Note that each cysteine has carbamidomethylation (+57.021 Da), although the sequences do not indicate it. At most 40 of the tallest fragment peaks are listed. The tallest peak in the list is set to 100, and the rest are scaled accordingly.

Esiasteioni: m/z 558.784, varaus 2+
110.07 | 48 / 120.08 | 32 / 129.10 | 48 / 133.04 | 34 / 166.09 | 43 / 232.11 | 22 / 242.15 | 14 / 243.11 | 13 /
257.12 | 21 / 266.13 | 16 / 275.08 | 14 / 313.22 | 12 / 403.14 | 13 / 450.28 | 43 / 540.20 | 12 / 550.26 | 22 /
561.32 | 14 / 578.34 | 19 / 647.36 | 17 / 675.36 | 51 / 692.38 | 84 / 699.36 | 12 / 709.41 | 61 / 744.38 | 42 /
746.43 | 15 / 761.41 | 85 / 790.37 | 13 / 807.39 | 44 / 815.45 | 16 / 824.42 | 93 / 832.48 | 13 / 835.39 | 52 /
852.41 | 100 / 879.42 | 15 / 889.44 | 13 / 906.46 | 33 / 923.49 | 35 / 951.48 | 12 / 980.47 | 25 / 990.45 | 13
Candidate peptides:
1) KAIHQNCVF: very strong, 99%
Mods: only the fixed ones; Chemical formula: C49H77N15O13S; Calculated mass: 1115.5546 Da; Backbone bonds with an ion: 6 of 8; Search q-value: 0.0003; Organism: Caenorhabditis elegans; Measured neutral mass: 1115.553 Da
Assigned peaks: 110.07 -> imm(H); 120.08 -> imm(F); 133.04 -> imm(C(cam)); 166.09 -> y1; 243.11 -> internal QN; 266.13 -> internal HQ; 275.08 -> internal NC; 313.22 -> b3; 403.14 -> internal QNC; 450.28 -> b4; 540.20 -> internal HQNC; 561.32 -> b5-NH3; 578.34 -> b5; 675.36 -> b6-NH3; 692.38 -> b6; 824.42 -> a7; 835.39 -> b7-NH3; 852.41 -> b7; 923.49 -> a8; 951.48 -> b8

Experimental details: Organism: Caenorhabditis elegans. Experimental condition: strain: syp-4::ha(ie29); gfp::cosa-1(meIs8); genotype: HA-tagged SYP-4, GFP-tagged COSA-1; material: meiotic nuclei from germline; time: young adult (48 hours after L1); medium: peptone-enriched nematode growth medium with E. coli OP50; treatment: bait: anti-HA antibody (SYP-4::HA); extract: anti-HA immunoprecipitation, in-gel digestion. enzyme=chymotrypsin.